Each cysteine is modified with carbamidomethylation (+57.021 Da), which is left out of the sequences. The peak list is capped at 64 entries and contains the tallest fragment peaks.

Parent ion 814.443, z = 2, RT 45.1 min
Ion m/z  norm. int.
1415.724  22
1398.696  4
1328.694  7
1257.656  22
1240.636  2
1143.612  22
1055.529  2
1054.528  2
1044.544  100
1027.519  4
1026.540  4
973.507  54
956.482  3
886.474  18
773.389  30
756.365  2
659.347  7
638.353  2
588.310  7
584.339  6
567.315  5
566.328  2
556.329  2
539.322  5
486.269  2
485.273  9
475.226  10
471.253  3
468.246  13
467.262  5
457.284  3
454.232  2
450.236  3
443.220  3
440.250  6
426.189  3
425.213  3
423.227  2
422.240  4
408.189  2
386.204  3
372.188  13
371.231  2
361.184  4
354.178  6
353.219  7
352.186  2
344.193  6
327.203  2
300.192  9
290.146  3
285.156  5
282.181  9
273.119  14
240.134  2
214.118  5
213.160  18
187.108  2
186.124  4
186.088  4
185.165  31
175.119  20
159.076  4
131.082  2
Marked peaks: internal SA-CO 131.08; internal SA 159.08; y1 175.12; a2 185.17; internal AN 186.09; internal NV-CO 186.12; internal VS 187.11; b2 213.16; internal NV 214.12; y2-NH3 273.12; b3-H2O 282.18; internal ANV 285.16; y2 290.15; b3 300.19; b4-H2O 353.22; y3 361.18; b4 371.23; internal VSAN 372.19; internal ASIN 386.20; b5-H2O 467.26; b5-NH3 468.25; y4 475.23; b5 485.27; b6-H2O 566.33; b6-NH3 567.32; b6 584.34; y5 588.31; b7-NH3 638.35; y6 659.35; y7-NH3 756.37; y7 773.39; y8 886.47; y9-NH3 956.48; y9 973.51; y10-H2O 1026.54; y10-NH3 1027.52; y10 1044.54; y11 1143.61; y12-NH3 1240.64; y12 1257.66; y13 1328.69; y14-NH3 1398.70; y14 1415.72
ID: LVSANVASINALNADR
ID confidence: 0.99
Elemental formula: C68H118N22O24 | Monoisotopic mass: 1626.8689 Da | Explained intensity: 89% | Cleavages seen: 14 of 15 | Organism: Frankia alni

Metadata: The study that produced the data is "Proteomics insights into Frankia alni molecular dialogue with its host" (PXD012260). Source organism: Frankia alni ACN14a. Experimental condition: strain: ACN14a. The sample was digested using trypsin. Which instrument? Q Exactive.